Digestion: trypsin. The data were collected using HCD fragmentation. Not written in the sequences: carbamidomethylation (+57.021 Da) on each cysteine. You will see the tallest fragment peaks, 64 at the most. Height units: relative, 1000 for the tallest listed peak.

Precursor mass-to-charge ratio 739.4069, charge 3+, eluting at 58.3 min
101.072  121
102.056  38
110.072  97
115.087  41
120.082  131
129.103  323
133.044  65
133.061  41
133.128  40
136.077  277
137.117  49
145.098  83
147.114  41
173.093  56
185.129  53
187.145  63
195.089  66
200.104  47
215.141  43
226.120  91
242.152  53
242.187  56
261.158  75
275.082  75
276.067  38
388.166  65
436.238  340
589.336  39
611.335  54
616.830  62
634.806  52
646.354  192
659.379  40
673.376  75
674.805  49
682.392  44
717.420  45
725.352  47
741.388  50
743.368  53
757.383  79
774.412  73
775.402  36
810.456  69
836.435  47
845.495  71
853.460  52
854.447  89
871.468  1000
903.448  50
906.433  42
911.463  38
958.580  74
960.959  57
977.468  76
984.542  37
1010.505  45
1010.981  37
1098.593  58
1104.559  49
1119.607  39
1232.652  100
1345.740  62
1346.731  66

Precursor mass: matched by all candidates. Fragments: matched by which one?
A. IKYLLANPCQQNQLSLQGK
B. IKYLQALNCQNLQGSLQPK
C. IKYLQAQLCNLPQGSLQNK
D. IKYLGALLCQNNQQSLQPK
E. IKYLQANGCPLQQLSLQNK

IKYLQAQLCNLPQGSLQNK, labeled C. Matched b and y ions per candidate: 2 for A, 6 for B, 16 for C, 2 for D and 5 for E.

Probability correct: 0.99
Ions assigned: 871.468 y8, 436.238 y8++, 129.103 y1-H2O, 136.077 immonium Y, 646.354 y6, 101.072 immonium Q, 1232.652 b10, 226.120 int. PQ, 854.447 y8-NH3, 757.383 y7-NH3, 673.376 b11++, 275.082 int. CN, 261.158 y2, 958.580 b8, 774.412 y7, 845.495 b7, 133.044 immonium C(cam), 388.166 int. LCN, 1345.740 b11, 616.830 b10++, 1098.593 y10, 242.187 b2, 242.152 int. LQ, 853.460 y8-H2O, 741.388 y13-H2O++, 200.104 int. QA, 147.114 y1, 589.336 y5, 984.542 y9